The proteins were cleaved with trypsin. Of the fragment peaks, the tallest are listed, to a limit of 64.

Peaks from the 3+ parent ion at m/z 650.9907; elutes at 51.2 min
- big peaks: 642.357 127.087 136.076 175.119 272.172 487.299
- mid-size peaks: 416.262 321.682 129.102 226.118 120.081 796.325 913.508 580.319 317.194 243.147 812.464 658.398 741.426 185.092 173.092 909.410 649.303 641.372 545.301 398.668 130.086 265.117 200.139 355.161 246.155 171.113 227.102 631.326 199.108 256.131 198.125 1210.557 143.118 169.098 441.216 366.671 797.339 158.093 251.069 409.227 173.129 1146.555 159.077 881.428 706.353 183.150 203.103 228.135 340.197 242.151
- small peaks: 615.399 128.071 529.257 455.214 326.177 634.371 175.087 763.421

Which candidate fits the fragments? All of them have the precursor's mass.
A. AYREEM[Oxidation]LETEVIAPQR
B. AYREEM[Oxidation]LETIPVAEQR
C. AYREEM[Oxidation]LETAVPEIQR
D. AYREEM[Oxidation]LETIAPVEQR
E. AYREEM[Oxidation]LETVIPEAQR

C, i.e. AYREEM[Oxidation]LETAVPEIQR. Matched ions (b and y): 8 for A, 8 for B, 14 for C, 8 for D and 8 for E.

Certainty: 99%
Labelled peaks: y1 175.119, y3 416.262, y4 545.301, y5 642.357, y5^2 321.682, y6 741.426, y7 812.464, y8 913.508, b5 649.303, b6 796.325, b6^2 398.668, b7 909.410, b7^2 455.214, b10 1210.557, y1-17 158.093, internal AV-28 143.118, internal AV 171.113, internal TA 173.092, internal PE-28 199.108, internal PE 227.102, internal IQ 242.151, Imm-Y 136.076